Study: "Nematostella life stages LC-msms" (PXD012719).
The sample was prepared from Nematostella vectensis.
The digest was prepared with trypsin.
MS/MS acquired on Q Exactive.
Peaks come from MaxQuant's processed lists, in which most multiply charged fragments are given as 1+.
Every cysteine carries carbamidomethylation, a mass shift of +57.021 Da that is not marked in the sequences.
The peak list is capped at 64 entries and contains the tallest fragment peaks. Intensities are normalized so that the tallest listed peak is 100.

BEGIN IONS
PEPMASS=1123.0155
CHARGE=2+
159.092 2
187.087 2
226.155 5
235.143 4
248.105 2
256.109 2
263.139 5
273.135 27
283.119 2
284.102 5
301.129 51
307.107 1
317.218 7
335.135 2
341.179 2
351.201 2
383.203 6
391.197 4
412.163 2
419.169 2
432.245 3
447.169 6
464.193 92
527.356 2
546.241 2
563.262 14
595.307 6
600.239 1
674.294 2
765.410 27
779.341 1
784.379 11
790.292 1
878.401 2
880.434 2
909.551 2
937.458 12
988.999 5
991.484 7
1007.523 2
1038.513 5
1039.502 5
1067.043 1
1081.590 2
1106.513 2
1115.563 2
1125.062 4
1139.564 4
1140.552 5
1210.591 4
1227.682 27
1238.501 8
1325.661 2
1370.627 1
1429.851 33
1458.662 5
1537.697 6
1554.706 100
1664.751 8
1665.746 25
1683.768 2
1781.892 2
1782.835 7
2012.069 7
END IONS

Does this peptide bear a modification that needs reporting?
Negative.

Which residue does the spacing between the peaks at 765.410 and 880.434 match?
Peak-to-peak difference 115.024; matches aspartate (D), residue mass 115.027.

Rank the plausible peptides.
* NWYVQPSCATTGDGLYDGLK (99%)

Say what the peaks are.
1554.706: y15
464.193: b3
301.129: b2
273.135: a2
765.410: y7
1665.746: y16-NH3
563.262: b4
937.458: y9
1664.751: y16-H2O
317.218: y3
447.169: b3-NH3
595.307: y5
1537.697: y15-NH3
284.102: b2-NH3
1038.513: y10
263.139: internal YV
235.143: internal YV-CO
1139.564: y11
391.197: internal YVQ
1210.591: y12
432.245: y4
880.434: y8
283.119: b2-H2O
159.092: W immonium
546.241: b4-NH3
674.294: b5-NH3
1370.627: y13

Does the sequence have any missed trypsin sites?
Missed sites: 0.